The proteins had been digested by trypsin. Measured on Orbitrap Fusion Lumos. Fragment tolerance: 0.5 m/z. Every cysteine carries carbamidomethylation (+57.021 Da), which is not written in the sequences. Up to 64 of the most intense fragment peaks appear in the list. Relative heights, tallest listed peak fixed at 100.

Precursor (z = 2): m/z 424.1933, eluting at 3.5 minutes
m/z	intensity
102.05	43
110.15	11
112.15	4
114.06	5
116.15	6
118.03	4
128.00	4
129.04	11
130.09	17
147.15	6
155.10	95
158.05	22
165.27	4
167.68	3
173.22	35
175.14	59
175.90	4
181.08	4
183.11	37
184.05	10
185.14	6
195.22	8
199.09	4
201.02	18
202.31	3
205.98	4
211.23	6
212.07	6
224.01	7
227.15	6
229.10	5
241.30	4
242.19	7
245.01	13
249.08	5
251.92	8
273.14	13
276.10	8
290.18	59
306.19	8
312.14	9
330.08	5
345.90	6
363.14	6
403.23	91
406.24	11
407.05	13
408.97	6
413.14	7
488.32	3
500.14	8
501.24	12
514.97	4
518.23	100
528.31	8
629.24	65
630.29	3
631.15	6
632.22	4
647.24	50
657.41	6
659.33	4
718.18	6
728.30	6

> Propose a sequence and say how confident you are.
EAEDLDR
Reliability: near certain, 99%
Competing matches: n/a

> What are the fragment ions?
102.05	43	a1
110.15	11	?
112.15	4	?
114.06	5	?
116.15	6	?
118.03	4	?
128.00	4	?
129.04	11	?
130.09	17	?
147.15	6	?
155.10	95	?
158.05	22	y1-NH3
165.27	4	?
167.68	3	?
173.22	35	a2
175.14	59	y1
175.90	4	?
181.08	4	?
183.11	37	b2-H2O
184.05	10	?
185.14	6	?
195.22	8	?
199.09	4	?
201.02	18	b2
202.31	3	?
205.98	4	?
211.23	6	?
212.07	6	?
224.01	7	?
227.15	6	?
229.10	5	?
241.30	4	?
242.19	7	?
245.01	13	?
249.08	5	?
251.92	8	?
273.14	13	y2-NH3
276.10	8	?
290.18	59	y2
306.19	8	?
312.14	9	b3-H2O
330.08	5	b3
345.90	6	?
363.14	6	?
403.23	91	y3
406.24	11	?
407.05	13	?
408.97	6	?
413.14	7	?
488.32	3	?
500.14	8	y4-H2O
501.24	12	y4-NH3
514.97	4	?
518.23	100	y4
528.31	8	?
629.24	65	?
630.29	3	?
631.15	6	?
632.22	4	?
647.24	50	y5
657.41	6	?
659.33	4	?
718.18	6	?
728.30	6	?

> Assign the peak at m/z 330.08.
Peak m/z 330.08 -> b3: the first 3 residues (EAE), charge 1+.

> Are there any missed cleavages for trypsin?
It has none.

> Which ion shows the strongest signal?
m/z 518.23 = y4; the last 4 residues (DLDR), charge 1+.